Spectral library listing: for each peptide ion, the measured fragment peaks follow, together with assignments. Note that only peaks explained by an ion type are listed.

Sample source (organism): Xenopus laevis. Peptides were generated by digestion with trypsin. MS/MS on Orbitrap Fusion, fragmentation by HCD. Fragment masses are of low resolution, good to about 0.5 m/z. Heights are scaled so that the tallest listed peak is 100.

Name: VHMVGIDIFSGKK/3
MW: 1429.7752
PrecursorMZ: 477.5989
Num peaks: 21
129.02 100 y1-H2O
237.07 62 b2
283.58 25 y5 2+
332.23 19 y3
368.17 49 b3
369.17 16 b3 isotope
397.77 26 y7 2+
399.10 24 y11 3+
419.17 65 y4
524.21 34 b5
566.23 53 y5
666.23 20 y12 2+
679.24 16 y6
752.25 34 b7
794.42 27 y7
795.49 16 y7 isotope
865.37 11 b8
947.43 7 y9-NH3
964.55 6 y9
1063.51 2 y10
1194.62 2 y11
Estimated confidence: 0.99

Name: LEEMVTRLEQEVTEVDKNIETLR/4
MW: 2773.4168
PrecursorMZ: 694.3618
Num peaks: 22
175.06 18 y1
215.04 89 a2
243.10 75 b2
372.08 14 b3
389.21 17 y3
437.32 25 y7 2+
500.15 18 y4-H2O
518.24 18 y4
544.43 19 y9 2+
631.44 27 y5
659.33 36 y11 2+
709.05 40 y12 2+
745.32 40 y6
758.44 46 y19 3+
844.86 95 b14 2+ or y21 3+
888.21 100 y22 3+
988.40 47 y8
989.44 20 y8 isotope
1087.64 22 y9
1088.60 12 y9 isotope
1216.55 18 y10
1317.74 14 y11
Estimated confidence: 0.99

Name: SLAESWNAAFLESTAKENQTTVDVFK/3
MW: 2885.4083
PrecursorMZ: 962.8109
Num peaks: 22
129.07 14 y1-H2O
147.15 13 y1
159.00 13 imm W
173.07 100 a2
201.04 84 b2
272.12 26 b3
294.11 26 y2
393.16 10 y3
401.18 14 b4
508.25 12 y4
656.34 10 b6-H2O
905.50 12 y16 2+
979.07 26 y17 2+
1014.65 40 y18 2+
1050.49 51 y19 2+
1107.19 46 y20 2+
1180.34 17 y10
1200.23 46 y21 2+
1244.10 70 y22 2+
1308.45 23 y11 or y23 2+
1343.88 39 y24 2+
1567.69 10 y14
Estimated confidence: 0.99

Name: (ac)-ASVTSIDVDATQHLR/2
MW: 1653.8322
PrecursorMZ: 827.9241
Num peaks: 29
175.12 39 y1
201.11 27 b2
272.17 18 a3
282.12 48 b3-H2O
288.12 33 y2
300.03 53 b3
383.18 24 b4-H2O
401.24 21 b4
425.14 21 y3
470.22 56 y8 2+ or b5-H2O
527.63 17 y9 2+
553.35 13 y4
583.16 16 b6-H2O
601.35 17 b6
654.24 17 y5
725.34 52 y6
726.35 13 y6 isotope
819.08 89 prec-H2O 2+
840.30 60 y7
939.40 29 y8
940.46 14 y8 isotope
1054.45 100 y9
1055.43 58 y9 isotope
1167.48 27 y10
1168.57 25 y10 isotope
1254.56 55 y11
1255.60 31 y11 isotope
1355.57 63 y12
1356.63 45 y12 isotope
Estimated confidence: 0.99

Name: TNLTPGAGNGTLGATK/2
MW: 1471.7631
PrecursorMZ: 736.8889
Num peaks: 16
129.09 38 y1-H2O
147.02 16 y1
216.09 64 b2
248.11 18 y2
329.12 17 b3
376.16 20 y4
430.12 21 b4
489.21 15 y5
522.07 49 y12 2+
590.19 20 y6
655.10 37 b7
728.18 40 prec-H2O 2+
946.29 16 y11
1043.36 100 y12
1044.47 64 y12 isotope
1144.53 14 y13
Estimated confidence: 0.99

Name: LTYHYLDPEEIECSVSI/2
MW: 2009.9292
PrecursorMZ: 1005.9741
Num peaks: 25
136.02 14 imm Y
187.07 19 a2
215.12 11 b2
219.07 44 y2
487.24 7 a4
515.26 16 b4
516.30 7 b4 isotope
631.36 88 b10 2+
678.26 21 b5
688.03 29 b11 2+
752.29 19 b12 2+
791.38 24 b6
792.30 9 b6 isotope
804.04 11 b13 2+
906.33 100 b7
907.35 48 b7 isotope
1132.45 16 b9
1261.49 95 b10
1262.47 54 b10 isotope
1374.51 36 b11
1375.51 21 b11 isotope
1503.58 9 b12
1504.66 6 b12 isotope
1675.61 9 b14-H2O
1676.44 7 b14-H2O isotope
Estimated confidence: 0.99